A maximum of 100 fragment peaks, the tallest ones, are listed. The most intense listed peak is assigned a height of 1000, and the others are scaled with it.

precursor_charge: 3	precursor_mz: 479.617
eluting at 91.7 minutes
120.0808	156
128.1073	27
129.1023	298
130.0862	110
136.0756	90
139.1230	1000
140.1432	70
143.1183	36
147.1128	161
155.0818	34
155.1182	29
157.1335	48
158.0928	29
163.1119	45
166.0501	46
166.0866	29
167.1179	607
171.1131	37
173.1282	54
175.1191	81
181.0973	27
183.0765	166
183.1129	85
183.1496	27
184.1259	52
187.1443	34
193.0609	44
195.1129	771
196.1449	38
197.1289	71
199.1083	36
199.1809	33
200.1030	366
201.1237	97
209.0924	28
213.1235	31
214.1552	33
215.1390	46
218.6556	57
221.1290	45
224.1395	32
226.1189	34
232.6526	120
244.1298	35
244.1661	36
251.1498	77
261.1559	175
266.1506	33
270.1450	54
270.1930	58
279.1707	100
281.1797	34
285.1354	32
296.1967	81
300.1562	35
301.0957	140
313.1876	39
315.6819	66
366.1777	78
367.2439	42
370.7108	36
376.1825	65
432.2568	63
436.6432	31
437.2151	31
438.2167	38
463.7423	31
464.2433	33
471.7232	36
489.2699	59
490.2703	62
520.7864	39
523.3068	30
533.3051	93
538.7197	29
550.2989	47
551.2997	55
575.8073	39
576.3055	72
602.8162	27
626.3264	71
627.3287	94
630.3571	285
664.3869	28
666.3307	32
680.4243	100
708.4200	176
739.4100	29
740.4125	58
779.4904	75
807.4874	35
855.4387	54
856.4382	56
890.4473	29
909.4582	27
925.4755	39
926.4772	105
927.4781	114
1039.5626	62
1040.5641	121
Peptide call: RLPPPFVPTLSGR [confident]
Mods: none
Taxon: Homo sapiens
Measured neutral mass: 1435.829 Da
Peaks accounted for: immonium F 120.0808 | y1-NH3 158.0928 | y1 175.1191 | b3^2 184.1259 | b4-NH3^2 224.1395 | b4^2 232.6526 | b2 270.1930 | b5^2 281.1797 | y6^2 315.6819 | b3 367.2439 | y4 432.2568 | y5 533.3051 | y6 630.3571 | a6 680.4243 | b6 708.4200 | a7 779.4904 | b7 807.4874

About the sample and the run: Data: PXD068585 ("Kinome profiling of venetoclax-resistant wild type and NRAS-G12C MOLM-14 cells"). Organism(s): Homo sapiens. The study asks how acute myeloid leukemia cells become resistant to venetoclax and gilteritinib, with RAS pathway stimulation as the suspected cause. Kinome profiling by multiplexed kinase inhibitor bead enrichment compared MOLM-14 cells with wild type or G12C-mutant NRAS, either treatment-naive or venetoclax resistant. The sample: strain: MOLM-14; material: cells; genotype: NRAS G12C; extract: multiplexed kinase inhibitor bead enrichment. Digestion enzyme: trypsin. Data were collected with HCD fragmentation on Q Exactive HF.